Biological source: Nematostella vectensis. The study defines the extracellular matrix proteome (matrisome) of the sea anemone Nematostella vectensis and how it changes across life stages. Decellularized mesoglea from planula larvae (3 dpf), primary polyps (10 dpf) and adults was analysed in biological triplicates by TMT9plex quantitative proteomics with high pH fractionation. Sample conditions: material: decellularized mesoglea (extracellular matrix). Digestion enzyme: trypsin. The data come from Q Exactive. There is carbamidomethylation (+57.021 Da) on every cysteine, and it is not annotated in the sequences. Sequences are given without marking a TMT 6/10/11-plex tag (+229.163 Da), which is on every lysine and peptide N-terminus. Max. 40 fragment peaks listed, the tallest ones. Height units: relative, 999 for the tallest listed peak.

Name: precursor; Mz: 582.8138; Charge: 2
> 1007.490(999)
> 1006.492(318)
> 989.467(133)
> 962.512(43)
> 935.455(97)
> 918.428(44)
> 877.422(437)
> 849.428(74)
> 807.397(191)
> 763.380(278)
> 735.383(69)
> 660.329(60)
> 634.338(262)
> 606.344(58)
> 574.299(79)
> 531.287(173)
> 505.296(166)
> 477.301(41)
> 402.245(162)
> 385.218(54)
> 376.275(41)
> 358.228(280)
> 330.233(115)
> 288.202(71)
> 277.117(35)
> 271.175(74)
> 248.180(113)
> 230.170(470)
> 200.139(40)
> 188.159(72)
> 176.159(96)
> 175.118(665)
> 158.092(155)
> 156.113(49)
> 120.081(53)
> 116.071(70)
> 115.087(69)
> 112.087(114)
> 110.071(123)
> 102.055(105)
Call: QFEENLR, 0.95
Monoisotopic mass: 1163.6138 Da
Error: -0.6 ppm
Cleavages seen: 6 of 6
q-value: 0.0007
Order taken from the database: none
Ion assignments: y1 (175.118), intact tag (230.170), b5 (877.422), b1 (358.228), b4 (763.380), b3 (634.338), y6 (807.397), y4 (531.287), b2 (505.296), y3 (402.245), y1-NH3 (158.092), a1 (330.233), imm(R-NH3) (112.087), imm(E) (102.055), prec-NH3²⁺ (574.299), y2-NH3 (271.175), a5 (849.428), y2 (288.202), a4 (735.383), y5 (660.329), a3 (606.344), y3-NH3 (385.218), imm(F) (120.081), a2 (477.301), internal-FE (277.117)